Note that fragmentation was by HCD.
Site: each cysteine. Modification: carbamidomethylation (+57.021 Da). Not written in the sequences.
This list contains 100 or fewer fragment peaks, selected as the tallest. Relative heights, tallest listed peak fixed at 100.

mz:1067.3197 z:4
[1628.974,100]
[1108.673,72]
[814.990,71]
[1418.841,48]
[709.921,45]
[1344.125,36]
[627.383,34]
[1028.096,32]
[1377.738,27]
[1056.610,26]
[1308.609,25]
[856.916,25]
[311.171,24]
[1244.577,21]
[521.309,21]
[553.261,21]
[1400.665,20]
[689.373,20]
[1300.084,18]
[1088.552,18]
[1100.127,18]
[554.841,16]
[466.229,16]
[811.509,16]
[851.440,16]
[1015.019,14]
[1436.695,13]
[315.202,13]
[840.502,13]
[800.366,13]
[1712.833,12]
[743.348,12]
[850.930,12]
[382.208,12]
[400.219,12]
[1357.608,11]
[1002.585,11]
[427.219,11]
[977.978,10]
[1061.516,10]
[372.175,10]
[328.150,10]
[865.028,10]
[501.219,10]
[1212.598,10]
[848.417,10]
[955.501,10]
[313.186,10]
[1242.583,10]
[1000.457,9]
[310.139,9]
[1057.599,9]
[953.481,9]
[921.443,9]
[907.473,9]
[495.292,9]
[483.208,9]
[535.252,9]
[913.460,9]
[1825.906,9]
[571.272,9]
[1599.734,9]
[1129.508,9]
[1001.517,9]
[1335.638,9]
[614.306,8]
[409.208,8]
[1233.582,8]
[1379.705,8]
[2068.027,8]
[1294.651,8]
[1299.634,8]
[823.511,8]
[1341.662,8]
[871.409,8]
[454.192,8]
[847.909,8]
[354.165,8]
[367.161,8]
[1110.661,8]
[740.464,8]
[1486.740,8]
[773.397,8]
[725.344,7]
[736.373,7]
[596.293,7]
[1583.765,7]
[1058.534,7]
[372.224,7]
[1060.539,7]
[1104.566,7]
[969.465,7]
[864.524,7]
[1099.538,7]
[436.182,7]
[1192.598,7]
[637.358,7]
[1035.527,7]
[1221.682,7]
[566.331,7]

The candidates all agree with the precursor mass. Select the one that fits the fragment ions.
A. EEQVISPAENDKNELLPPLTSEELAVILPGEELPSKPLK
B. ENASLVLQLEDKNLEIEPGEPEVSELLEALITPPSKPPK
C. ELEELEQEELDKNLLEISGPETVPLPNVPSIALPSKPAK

C, that is, ELEELEQEELDKNLLEISGPETVPLPNVPSIALPSKPAK.

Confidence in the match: 0.99
Assigned peaks: {"1628.974": "y16+", "1108.673": "y11+", "814.990": "y16++", "1418.841": "y14+", "709.921": "y14++", "627.383": "y6+", "1028.096": "y20++", "1056.610": "y21++", "856.916": "b14++", "311.171": "int PNV", "521.309": "int PLPNV", "1100.127": "y22++", "554.841": "y11++", "811.509": "y8+", "315.202": "y3+", "800.366": "b13++", "1712.833": "b14+", "743.348": "b6+", "1357.608": "b11+", "427.219": "int PETV", "977.978": "b16++", "372.175": "b3+", "328.150": "int PET", "865.028": "y17++ iso1", "501.219": "b4+", "848.417": "b14-NH3++", "313.186": "int PSK", "1242.583": "b10+", "1000.457": "b8+", "310.139": "int PET-H2O", "483.208": "b4-H2O+", "913.460": "b15++", "1825.906": "b15+", "1599.734": "b13+", "1129.508": "b9+", "614.306": "b5+", "2068.027": "b17+", "871.409": "b7+", "847.909": "b14-H2O++", "354.165": "b3-H2O+", "740.464": "y7+", "725.344": "b6-H2O+", "596.293": "b5-H2O+", "969.465": "b16-NH3++", "864.524": "y17++", "637.358": "int PETVPL"}